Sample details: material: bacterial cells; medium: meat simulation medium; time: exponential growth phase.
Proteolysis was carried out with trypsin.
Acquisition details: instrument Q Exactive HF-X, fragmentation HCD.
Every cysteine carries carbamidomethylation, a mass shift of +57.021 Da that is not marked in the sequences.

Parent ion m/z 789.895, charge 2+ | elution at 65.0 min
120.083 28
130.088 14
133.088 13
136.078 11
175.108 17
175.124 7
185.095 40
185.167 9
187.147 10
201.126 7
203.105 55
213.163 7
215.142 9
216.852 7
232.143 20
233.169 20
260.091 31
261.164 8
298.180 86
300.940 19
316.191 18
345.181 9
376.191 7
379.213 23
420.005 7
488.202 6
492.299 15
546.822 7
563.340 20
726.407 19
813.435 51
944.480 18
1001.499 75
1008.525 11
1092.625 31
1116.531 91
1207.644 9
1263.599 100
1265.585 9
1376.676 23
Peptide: TTIFDGMSYALFGR
Confidence: 0.99
Mods: none
Calculated mass: 1577.7548 Da
Bond coverage: 12 of 13
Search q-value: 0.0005
Interpreted peaks: 1263.599 is y11 | 1116.531 is y10 | 298.180 is b3-18 | 1001.499 is y9 | 203.105 is b2 | 813.435 is y7 | 185.095 is b2-18 | 120.083 is imm(F) | 379.213 is y3 | 1376.676 is y12 | 232.143 is y2 | 233.169 is int IF-28 | 563.340 is y5 | 726.407 is y6 | 316.191 is b3 | 944.480 is y8 | 175.108 is a2 | 492.299 is y4 | 136.078 is imm(Y) | 187.147 is int TI-28 | 215.142 is int TI | 261.164 is int IF | 175.124 is y1 | 376.191 is int IFD